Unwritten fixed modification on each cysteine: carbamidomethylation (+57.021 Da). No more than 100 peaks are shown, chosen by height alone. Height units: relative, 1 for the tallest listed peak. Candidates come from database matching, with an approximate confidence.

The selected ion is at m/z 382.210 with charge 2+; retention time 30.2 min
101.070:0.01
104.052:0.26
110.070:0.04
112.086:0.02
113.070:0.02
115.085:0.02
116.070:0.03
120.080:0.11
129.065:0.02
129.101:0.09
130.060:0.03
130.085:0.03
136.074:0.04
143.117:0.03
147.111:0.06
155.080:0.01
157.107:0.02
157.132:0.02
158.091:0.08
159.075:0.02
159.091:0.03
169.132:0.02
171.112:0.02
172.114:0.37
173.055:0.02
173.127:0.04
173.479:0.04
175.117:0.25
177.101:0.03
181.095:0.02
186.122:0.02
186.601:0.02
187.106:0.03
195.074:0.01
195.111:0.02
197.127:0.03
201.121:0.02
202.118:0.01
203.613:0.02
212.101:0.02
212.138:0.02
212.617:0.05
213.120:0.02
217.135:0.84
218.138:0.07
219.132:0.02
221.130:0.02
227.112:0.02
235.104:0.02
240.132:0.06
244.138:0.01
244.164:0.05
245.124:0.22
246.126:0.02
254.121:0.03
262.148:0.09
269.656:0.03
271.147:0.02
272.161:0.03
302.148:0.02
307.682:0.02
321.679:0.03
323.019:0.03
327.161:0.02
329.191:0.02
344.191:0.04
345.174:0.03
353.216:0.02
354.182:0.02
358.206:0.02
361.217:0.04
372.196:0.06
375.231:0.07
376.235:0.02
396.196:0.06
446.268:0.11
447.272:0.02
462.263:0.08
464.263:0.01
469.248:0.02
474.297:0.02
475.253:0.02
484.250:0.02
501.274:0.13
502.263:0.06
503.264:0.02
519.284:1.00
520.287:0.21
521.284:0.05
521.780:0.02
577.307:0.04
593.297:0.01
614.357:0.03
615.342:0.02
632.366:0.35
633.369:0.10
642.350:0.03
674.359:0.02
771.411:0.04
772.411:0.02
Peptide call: MLGTVSR [very strong]
Modified residues: none
Chemical formula: C31H58N10O10S
Explained intensity: 64%
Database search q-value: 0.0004
Source protein: Cytochrome c oxidase subunit NDUFA4 (ROHU_029229, A0A498LZY1)
Position in protein: 1-7
Stretches of unproven order: none
What each peak is:
  104.052 imm. M
  112.086 imm. R-NH3
  143.117 int LG-CO
  157.107 y1-H2O
  158.091 y1-NH3
  159.075 int GT
  171.112 int LG
  173.127 int TV-CO
  175.117 y1
  187.106 int VS
  201.121 int TV
  217.135 a2
  218.138 a2 iso1
  244.138 y2-H2O
  245.124 y2-NH3
  246.126 y2-NH3 iso1
  262.148 y2
  302.148 b3
  307.682 y6-H2O(2+)
  344.191 y3-NH3
  345.174 int GTVS
  361.217 y3
  462.263 y4
  484.250 b5-H2O
  501.274 y5-H2O
  502.263 b5
  503.264 b5 iso1
  519.284 y5
  520.287 y5 iso1
  614.357 y6-H2O
  615.342 y6-NH3
  632.366 y6
  633.369 y6 iso1
Apparently also in the isolation window: TNRPPMALSR, charge 3, m/z 381.54; its peaks: b3 372.196, y3 375.231, y4 446.268, b4 469.248, y5 577.307, y6 674.359, y7 771.411

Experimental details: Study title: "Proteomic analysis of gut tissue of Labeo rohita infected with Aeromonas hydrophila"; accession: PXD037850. The sample was prepared from Labeo rohita. Experimental condition: material: intestine tissue; treatment: vehicle (PBS injection); time: 48 hours post infection. Protease for the digest: trypsin. MS2 spectra: HCD, acquired on Orbitrap Fusion.